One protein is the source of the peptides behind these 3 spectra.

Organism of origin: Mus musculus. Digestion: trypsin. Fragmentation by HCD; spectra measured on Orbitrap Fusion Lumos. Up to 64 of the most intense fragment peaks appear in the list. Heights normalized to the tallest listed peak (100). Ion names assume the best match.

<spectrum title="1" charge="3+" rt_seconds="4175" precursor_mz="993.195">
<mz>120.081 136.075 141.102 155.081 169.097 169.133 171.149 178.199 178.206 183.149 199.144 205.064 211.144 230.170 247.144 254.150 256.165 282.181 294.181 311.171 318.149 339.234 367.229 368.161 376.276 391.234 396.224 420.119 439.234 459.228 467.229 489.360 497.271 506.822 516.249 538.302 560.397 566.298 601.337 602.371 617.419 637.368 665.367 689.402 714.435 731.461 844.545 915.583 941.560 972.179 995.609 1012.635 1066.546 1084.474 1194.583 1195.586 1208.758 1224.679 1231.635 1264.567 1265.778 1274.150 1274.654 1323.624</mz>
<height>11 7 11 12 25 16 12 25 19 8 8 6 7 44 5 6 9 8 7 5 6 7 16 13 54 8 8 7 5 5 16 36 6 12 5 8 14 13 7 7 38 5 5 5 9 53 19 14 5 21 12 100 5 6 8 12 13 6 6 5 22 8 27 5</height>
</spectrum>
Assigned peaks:
y1+ +K[TMT6plex]	376.276
y2+ +L	489.360
y3+ +A	560.397
y4+ +G	617.419
y5+ +N	731.461
y6+ +I	844.545
y7+ +A	915.583
y8+ +P	1012.635
y8++	506.822
y10+ +PV	1208.758
y11+ +G	1265.778
b2+ +VV	199.144
b3+ +G	256.165
b5+ +YF	566.298
b6+ +V	665.367
b10+	1084.474
y5-NH3+	714.435
y8-NH3+	995.609
b12-H2O+	1264.567
a2+	171.149
a5+	538.302
a6+	637.368
internal PA-CO	141.102
internal GP	155.081
internal PA	169.097
internal M[Oxidation]G	205.064
internal FV	247.144
internal GPV	254.150
internal PAI	282.181
internal PVP	294.181
internal IM[Oxidation]G	318.149
internal GYF	368.161
internal PAIN	396.224
internal SGC[Carbamidomethyl]D	420.119
internal PTIM[Oxidation]	459.228
internal VGYF	467.229
internal PTIM[Oxidation]G	516.249
imm. F	120.081
imm. Y	136.075
tag ion	230.170
Peptide call: VVGYFVSGC[Carbamidomethyl]DPTIM[Oxidation]GIGPVPAINGALK[TMT6plex]
Estimated confidence: very high

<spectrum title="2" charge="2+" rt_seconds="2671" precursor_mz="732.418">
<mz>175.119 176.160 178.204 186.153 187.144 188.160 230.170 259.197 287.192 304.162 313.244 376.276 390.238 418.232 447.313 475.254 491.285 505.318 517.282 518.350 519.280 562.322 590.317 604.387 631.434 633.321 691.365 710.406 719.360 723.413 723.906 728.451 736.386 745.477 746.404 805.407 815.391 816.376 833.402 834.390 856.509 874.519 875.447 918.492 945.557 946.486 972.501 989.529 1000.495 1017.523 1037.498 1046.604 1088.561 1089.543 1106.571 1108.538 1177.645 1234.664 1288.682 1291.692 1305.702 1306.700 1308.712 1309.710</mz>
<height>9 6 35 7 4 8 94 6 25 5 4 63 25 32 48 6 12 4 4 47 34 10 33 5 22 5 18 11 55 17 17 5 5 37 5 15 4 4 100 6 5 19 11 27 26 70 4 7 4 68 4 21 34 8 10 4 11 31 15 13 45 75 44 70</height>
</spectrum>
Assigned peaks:
y1+ +K[TMT6plex]	376.276
y2+ +A	447.313
y3+ +A	518.350
y4+ +L	631.434
y5+ +N	745.477
y6+ +E	874.519
y7+ +A	945.557
y8+ +T	1046.604
y9+ +M	1177.645
b1+ +[TMT6plex]-G	287.192
b2+ +M	418.232
b3+ +T	519.280
b4+ +A	590.317
b5+ +E	719.360
b6+ +N	833.402
b7+ +L	946.486
b8+ +A	1017.523
b9+ +A	1088.561
y5-NH3+	728.451
y6-H2O+	856.509
b6-H2O+	815.391
b6-NH3+	816.376
b8-NH3+	1000.495
a1+	259.197
a2+	390.238
a3+	491.285
a4+	562.322
a5+	691.365
a6+	805.407
a7+	918.492
a8+	989.529
precursor-H2O++	723.413
precursor-NH3++	723.906
tag ion	230.170
Peptide call: [TMT6plex]-GMTAENLAAK[TMT6plex]
Estimated confidence: very high

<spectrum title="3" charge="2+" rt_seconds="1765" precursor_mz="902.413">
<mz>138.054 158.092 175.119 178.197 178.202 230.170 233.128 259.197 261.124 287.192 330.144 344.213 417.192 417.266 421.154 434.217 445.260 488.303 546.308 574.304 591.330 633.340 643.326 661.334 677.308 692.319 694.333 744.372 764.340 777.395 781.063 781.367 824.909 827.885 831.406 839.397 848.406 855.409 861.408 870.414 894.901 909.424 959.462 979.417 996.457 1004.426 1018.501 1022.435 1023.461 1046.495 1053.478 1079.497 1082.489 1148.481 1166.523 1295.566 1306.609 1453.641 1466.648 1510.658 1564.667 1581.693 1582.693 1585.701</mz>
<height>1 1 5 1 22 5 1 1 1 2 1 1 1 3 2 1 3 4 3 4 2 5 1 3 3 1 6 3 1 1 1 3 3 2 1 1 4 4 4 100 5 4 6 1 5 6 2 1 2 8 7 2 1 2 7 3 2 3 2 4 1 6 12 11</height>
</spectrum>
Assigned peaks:
y1+ +R	175.119
y3+ +C[Carbamidomethyl]V	434.217
y5+ +PY	694.333
y6+ +S	781.367
y7+ +Q	909.424
y8+ +S	996.457
b1+ +[TMT6plex]-G	287.192
b2+ +G	344.213
b3+ +T	445.260
b4+ +E	574.304
b5+ +S	661.334
b8+ +M[Oxidation]SQ	1023.461
y1-NH3+	158.092
y3-NH3+	417.192
y5-NH3+	677.308
y6-NH3+	764.340
y9-CH4SO+	1079.497
y10-CH4SO+	1166.523
y11-CH4SO+	1295.566
y13-CH4SO+	1453.641
b5-H2O+	643.326
b6-CH4SO+	744.372
b7-CH4SO+	831.406
b8-CH4SO+	959.462
b9-CH4SO+	1046.495
b11-CH4SO+	1306.609
b12-CH4SO+	1466.648
a1+	259.197
a3+	417.266
a4+	546.308
a5+	633.340
precursor-CH4SO++	870.414
tag ion	230.170
Peptide call: [TMT6plex]-GGTESM[Oxidation]SQSPYC[Carbamidomethyl]VR
Estimated confidence: very high

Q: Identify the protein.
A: 3-ketoacyl-CoA thiolase, mitochondrial (Acaa2, Q8BWT1).

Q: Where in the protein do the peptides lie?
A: GGTESMSQSPYCVR (117-130), GMTAENLAAK (162-171), VVGYFVSGCDPTIMGIGPVPAINGALK (279-305).

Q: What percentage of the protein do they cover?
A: Coverage = 51/397 residues = 13%.